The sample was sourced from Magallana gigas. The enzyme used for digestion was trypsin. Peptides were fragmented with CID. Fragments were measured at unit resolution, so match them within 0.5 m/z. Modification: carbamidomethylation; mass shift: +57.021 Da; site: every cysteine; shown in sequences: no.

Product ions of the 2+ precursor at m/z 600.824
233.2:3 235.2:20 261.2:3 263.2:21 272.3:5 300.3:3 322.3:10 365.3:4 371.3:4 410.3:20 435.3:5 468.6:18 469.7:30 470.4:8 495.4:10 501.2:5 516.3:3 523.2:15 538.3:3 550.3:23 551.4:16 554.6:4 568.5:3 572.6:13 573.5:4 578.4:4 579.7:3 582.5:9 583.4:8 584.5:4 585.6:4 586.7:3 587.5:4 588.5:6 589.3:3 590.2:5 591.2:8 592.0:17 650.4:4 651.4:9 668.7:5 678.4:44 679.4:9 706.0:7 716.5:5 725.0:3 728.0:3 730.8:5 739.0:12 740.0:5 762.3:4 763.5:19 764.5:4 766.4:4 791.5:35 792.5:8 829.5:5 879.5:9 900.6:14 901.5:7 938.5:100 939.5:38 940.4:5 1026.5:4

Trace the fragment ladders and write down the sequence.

Taking the precursor at m/z 600.824 with its charge of 2+, we get a neutral mass of 1199.633 Da.

Reading the y ions from the C-terminus, with water plus a proton (19.018) as the start:
y2 322.3: +303.3 = a gap, perhaps F + R, or M(+15.99) + R
y3 435.3: +113.0 = L/I
y4 550.3: +115.0 = D
y5 678.4: +128.1 = K/Q
y6 791.5: +113.1 = L/I
y7 938.5: +147.0 = F
MH+ minus the last y ion: 262.1 = a gap, perhaps D + F, or D + M(+15.99), or M + M, or V + Y

From the N-terminus, the b series, with one proton (1.007) as its origin:
b2 263.2: +262.2 = a gap, perhaps D + F, or D + M(+15.99), or M + M, or V + Y
b3 410.3: +147.1 = F
b4 523.2: +112.9 = L/I
b5 651.4: +128.2 = K/Q
b6 766.4: +115.0 = D
b7 879.5: +113.1 = L/I
b8 1026.5: +147.0 = F
The gap from the last b ion to the whole peptide (MH+, less water) is 156.1, which corresponds to R

These singly charged ions give only part of the sequence: [gap 262.2]FL(K/Q)DLFR. L is written for L/I.

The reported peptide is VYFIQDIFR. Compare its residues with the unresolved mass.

262.2 = VY (calculated 262.132)
The peptide's calculated mass is 1199.634 Da.

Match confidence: firm, 99%
Matched peaks:
y2 322.3
y3 435.3
y4 550.3
y5 678.4
y6 791.5
y7 938.5
b2 263.2
b3 410.3
b4 523.2
b5 651.4
b6 766.4
b7 879.5
b8 1026.5
a2 235.2
a4 495.4
precursor-H2O++ 592.0
y5 iso1 679.4
y6 iso1 792.5
y7 iso1 939.5